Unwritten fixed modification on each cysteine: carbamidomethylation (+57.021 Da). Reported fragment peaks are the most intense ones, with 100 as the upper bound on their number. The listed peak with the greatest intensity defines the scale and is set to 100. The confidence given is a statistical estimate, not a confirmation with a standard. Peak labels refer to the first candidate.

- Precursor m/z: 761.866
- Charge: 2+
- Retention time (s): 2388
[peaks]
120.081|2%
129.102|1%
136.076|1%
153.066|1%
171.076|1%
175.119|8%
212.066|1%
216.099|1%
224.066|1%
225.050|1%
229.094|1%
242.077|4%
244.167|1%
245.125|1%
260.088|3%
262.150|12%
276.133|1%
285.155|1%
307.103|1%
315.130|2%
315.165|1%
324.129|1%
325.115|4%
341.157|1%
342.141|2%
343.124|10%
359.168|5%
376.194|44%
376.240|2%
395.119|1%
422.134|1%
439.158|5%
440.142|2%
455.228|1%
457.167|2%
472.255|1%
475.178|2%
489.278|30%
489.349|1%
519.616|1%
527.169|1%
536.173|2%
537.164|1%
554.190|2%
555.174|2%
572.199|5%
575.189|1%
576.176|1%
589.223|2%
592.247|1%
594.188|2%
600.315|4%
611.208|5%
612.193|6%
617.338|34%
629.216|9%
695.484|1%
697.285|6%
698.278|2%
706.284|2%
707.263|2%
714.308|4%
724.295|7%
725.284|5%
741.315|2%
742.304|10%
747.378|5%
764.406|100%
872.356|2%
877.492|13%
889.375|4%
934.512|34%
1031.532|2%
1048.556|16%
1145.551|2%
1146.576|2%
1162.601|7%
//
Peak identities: y1 +R at 175.119, y2 +S at 262.150, y3 +N at 376.194, y4 +I at 489.278, y5 +Q at 617.338, y6 +F at 764.406, y7 +I at 877.492, y8 +G at 934.512, y9 +N at 1048.556, y10 +N at 1162.601, b3 +DGS at 260.088, b5 +TN at 475.178, b6 +N at 589.223, y2-NH3 at 245.125, y3-NH3 at 359.168, y4-NH3 at 472.255, y5-NH3 at 600.315, y6-NH3 at 747.378, y9-NH3 at 1031.532, b3-H2O at 242.077, b4-H2O at 343.124, b5-H2O at 457.167, b6-NH3 at 572.199, b7-NH3 at 629.216, b8-H2O at 741.315, b8-NH3 at 742.304, b9-NH3 at 889.375, internal TN at 216.099, internal NN at 229.094, internal FQ at 276.133, internal NGI at 285.155, internal INS at 315.165, immonium F at 120.081
Match: DGSTNNGIFQINSR
Certainty: secure
Monoisotopic mass: 1521.7172 Da | Share of listed intensity explained: 80% | Cleavages seen: 11 of 13 | Precursor neutral mass: 1521.717 Da | Order not shown by the fragments: D1-S3

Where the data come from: The sample under study is from Homo sapiens. Fragmentation technique: HCD.